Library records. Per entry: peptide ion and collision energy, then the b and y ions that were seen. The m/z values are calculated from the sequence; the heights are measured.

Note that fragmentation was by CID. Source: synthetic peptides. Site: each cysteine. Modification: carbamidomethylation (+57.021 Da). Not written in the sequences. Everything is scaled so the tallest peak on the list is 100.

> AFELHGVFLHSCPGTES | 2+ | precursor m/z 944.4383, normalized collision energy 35
891.9171/100(b16++) 1398.6624/54(b12) 490.2144/49(y5) 1290.5784/40(y12) 1134.4884/30(y10)
754.3882/29(b7) 874.3359/28(y8) 1014.5407/28(b9) 1151.5996/27(b10) 827.3958/25(b15++)
598.2984/18(b5) 901.4567/18(b8) 770.8643/14(y14++) 1427.6372/13(y13) 776.8719/13(b14++)
1238.6317/12(b11) 987.4200/12(y9) 714.3223/11(y13++) 655.3198/10(b6) 650.2450/9(y6)
737.2770/8(y7) 835.3856/7(y15++) 1233.5569/6(y11) 699.8348/6(b12++) 748.3612/2(b13++)
348.1554/2(b3) 1540.7213/2(y14) 908.9198/2(y16++) 461.2395/2(b4) 576.3035/1(b10++)
1552.7366/1(b14) 336.1401/1(y3) 1669.7639/1(y15) 619.8195/1(b11++) 451.2320/1(b8++)
393.1616/1(y4) 617.2820/1(y11++) 1495.7151/1(b13) 567.7479/1(y10++) 1653.7842/1(b15)
494.2137/1(y9++)

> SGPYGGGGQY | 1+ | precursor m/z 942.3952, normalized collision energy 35
798.3417/100(y8) 761.3213/59(b9) 538.2256/32(y6) 481.2041/8(y5) 633.2627/6(b8)
576.2413/5(b7) 701.2889/5(y7) 519.2198/5(b6) 855.3632/4(y9) 462.1983/3(b5)
310.1397/1(y2) 424.1827/1(y4) 405.1768/1(b4) 367.1612/1(y3)

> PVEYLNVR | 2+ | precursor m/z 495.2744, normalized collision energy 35
793.4203/100(y6) 664.3777/33(y5) 197.1284/20(b2) 326.1711/14(b3) 388.2303/9(y3)
892.4887/9(y7) 501.3144/8(y4) 489.2344/5(b4) 602.3184/4(b5) 274.1874/2(y2)
815.4298/2(b7) 446.7480/2(y7++) 175.1190/1(y1) 716.3614/1(b6) 332.6925/1(y5++)
397.2138/1(y6++)

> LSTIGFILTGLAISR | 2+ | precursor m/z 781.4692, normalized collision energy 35
616.3777/100(y6) 830.5094/91(y8) 717.4254/77(y7) 1147.6833/71(y11) 943.5935/55(y9)
681.4112/43(y13++) 446.2722/39(y4) 1090.6619/34(y10) 559.3562/30(y5) 1387.8196/26(b14)
375.2350/26(y3) 732.4291/25(b7) 1300.7875/22(b13) 946.5608/22(b9) 1187.7035/19(b12)
1116.6664/15(b11) 845.5131/14(b8) 262.1510/13(y2) 1003.5823/13(b10) 619.3450/13(b6)
472.2766/13(b5) 472.3004/13(y9++) 1260.7675/11(y12) 574.3453/11(y11++) 415.2551/5(b4)
359.2163/4(y7++) 1361.8151/4(y13) 302.1711/2(b3)